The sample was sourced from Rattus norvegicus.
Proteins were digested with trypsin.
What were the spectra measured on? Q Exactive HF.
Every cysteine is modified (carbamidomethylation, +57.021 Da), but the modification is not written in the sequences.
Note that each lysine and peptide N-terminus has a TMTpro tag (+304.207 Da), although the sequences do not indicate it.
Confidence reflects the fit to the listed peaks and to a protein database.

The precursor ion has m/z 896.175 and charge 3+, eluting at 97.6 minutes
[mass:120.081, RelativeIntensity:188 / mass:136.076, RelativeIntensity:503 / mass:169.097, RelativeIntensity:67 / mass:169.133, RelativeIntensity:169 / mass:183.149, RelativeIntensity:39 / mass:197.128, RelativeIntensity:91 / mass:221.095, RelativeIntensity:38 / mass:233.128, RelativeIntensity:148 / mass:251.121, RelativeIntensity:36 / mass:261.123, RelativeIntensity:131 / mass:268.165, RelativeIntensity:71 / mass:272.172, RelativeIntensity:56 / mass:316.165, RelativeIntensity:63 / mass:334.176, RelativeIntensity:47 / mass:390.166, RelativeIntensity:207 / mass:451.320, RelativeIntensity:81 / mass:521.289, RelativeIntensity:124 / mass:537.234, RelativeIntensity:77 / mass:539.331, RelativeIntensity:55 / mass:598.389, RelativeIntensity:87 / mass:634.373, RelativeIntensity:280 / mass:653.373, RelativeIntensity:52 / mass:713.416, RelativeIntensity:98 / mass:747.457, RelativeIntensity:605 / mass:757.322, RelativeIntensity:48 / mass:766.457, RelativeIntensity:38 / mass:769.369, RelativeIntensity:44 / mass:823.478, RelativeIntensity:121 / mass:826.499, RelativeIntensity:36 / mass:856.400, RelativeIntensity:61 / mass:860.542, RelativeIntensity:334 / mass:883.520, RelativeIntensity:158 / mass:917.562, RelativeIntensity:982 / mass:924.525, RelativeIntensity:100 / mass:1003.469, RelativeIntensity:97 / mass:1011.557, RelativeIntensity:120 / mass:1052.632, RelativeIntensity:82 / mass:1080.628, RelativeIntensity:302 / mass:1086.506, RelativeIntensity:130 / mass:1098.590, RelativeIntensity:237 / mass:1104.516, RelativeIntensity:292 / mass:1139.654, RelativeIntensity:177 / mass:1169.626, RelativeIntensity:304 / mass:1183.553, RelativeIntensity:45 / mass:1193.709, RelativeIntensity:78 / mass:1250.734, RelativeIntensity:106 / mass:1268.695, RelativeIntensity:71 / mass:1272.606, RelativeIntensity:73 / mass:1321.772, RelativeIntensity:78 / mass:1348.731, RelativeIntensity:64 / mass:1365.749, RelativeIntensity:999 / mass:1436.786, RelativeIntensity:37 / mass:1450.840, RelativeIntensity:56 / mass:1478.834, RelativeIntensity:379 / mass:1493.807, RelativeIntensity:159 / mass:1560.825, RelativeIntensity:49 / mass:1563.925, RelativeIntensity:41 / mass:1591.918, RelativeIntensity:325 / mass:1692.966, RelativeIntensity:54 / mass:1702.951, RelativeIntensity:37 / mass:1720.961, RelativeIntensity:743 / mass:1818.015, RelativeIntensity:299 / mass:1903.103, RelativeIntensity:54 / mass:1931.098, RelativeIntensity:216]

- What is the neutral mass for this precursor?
  2685.503 Da, the result of (m/z minus 1.00728) times 3.

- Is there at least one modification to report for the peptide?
  No modification to report.

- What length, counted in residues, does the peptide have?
  Number of residues: 24.

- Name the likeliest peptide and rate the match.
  {"SEILLGYLGAPVASSTGLNGPLPR": 0.99}

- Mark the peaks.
  272.17,y(2)
539.33,y(5)
653.37,y(6)
766.46,y(7)
823.48,y(8)
924.53,y(9)
1011.56,y(10)
1098.59,y(11)
1169.63,y(12)
1268.70,y(13)
1365.75,y(14)
1436.79,y(15)
1493.81,y(16)
521.29,b(2)
634.37,b(3)
747.46,b(4)
860.54,b(5)
917.56,b(6)
1080.63,b(7)
1193.71,b(8)
1250.73,b(9)
1321.77,b(10)
1348.73,y(14)-NH3
1052.63,a(7)
169.10,int AP
169.13,int PV-CO
197.13,int PV
268.17,int APV
334.18,int LGY
136.08,imm. Y

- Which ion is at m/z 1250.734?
  The ion at m/z 1250.734 is b(9), corresponding to the first 9 residues (SEILLGYLG), charge 1+.

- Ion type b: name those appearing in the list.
  b2, b3, b4, b5, b6, b7, b8, b9 and b10.

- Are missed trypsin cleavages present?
  Zero missed sites.

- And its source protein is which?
  Mitoguardin 2 (Miga2, A6JTY1), residues 561 to 584.